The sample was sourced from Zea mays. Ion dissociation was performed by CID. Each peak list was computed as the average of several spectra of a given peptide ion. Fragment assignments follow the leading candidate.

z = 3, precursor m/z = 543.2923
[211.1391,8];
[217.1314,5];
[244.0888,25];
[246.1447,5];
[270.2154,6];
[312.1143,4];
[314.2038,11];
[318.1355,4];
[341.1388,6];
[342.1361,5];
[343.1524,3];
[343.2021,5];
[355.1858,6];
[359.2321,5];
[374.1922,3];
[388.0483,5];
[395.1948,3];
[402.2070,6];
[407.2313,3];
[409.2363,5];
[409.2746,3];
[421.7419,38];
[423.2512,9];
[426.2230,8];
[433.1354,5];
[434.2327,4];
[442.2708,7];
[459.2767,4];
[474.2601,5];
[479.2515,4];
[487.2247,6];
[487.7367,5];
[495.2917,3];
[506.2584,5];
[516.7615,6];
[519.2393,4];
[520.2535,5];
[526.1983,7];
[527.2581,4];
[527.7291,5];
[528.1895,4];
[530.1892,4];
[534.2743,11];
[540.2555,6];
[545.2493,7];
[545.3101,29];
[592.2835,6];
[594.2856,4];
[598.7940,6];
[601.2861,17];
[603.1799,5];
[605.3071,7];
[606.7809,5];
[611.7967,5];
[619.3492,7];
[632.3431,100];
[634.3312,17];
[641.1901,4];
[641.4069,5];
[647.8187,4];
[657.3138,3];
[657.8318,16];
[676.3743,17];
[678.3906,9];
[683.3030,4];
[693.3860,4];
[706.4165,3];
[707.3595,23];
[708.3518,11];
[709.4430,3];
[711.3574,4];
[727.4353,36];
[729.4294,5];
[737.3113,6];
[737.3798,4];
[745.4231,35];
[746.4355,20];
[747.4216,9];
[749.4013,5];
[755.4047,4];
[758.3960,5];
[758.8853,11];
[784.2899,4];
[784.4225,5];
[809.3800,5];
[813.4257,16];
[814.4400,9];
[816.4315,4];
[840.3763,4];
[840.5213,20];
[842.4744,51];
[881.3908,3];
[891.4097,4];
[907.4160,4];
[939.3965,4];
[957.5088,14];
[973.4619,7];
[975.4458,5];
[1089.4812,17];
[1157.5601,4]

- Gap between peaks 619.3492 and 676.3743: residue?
  Gap of 57.0251 observed, consistent with residue mass 57.0215 for glycine (G).

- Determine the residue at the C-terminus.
  The residue is arginine (R).

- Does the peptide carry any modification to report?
  Yes. Modification list: carbamidomethylation on C7.

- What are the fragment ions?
  314.2038 b3; 402.2070 y3-NH3; 407.2313 y7²⁺; 409.2746 b4-H2O; 487.2247 y8²⁺; 506.2584 y4; 592.2835 y10-H2O²⁺; 601.2861 y10²⁺; 605.3071 b11²⁺; 619.3492 y5; 657.8318 y11²⁺; 676.3743 y6; 707.3595 y12²⁺; 813.4257 y7; 814.4400 y7 isotope; 973.4619 y8

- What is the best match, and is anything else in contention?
  ITVLLDC(+57.02)HGISPFR
ID confidence: 0.99
Could also be: n/a

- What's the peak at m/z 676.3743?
  Peak m/z 676.3743 -> y6: the last 6 residues (GISPFR), charge 1+.